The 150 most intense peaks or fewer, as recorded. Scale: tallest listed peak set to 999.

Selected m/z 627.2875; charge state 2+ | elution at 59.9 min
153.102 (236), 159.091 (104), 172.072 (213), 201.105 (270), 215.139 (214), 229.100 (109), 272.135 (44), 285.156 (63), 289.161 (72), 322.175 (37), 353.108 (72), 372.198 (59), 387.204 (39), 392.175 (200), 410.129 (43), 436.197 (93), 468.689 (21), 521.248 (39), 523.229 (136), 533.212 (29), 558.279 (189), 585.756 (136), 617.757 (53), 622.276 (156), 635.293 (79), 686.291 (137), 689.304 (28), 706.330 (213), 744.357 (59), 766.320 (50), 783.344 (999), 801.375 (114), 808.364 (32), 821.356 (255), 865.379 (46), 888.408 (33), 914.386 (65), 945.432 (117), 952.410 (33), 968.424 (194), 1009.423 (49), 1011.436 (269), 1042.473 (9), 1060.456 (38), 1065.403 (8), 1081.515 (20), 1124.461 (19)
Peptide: EIPMPYSC[Carbamidomethyl]TR
Reliability: confident
Mods: carbamidomethylation on C8
Chemical formula: C53H84N14O17S2
Theoretical neutral mass: 1252.5580 Da
Bonds covered: 6 of 9
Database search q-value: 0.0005
Organism: Salmo salar
Stretches of unproven order: E1-I2, C8-R10
Peaks accounted for:
PM-CO internal: 201.11
a2: 215.14
PM internal: 229.10
b3-H2O: 322.18
y6++: 392.18
y3: 436.20
y4: 523.23
y5: 686.29
y6-NH3: 766.32
y6: 783.34
y7: 914.39
y8: 1011.44
Probable second peptide in the scan: QDGSGWWM[Oxidation]NR [z=2] - y2 289.16, y4 622.28, y6 865.38, y7 952.41, y8 1009.42, y9 1124.46

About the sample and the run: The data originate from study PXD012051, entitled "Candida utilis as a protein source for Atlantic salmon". The sample is from Salmo salar. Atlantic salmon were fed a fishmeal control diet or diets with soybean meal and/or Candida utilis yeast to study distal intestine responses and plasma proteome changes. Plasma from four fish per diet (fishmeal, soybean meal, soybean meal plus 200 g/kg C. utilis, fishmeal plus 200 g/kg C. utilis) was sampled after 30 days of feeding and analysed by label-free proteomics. Sample conditions: material: blood plasma. For digestion, trypsin was used. Instrument used: Q Exactive.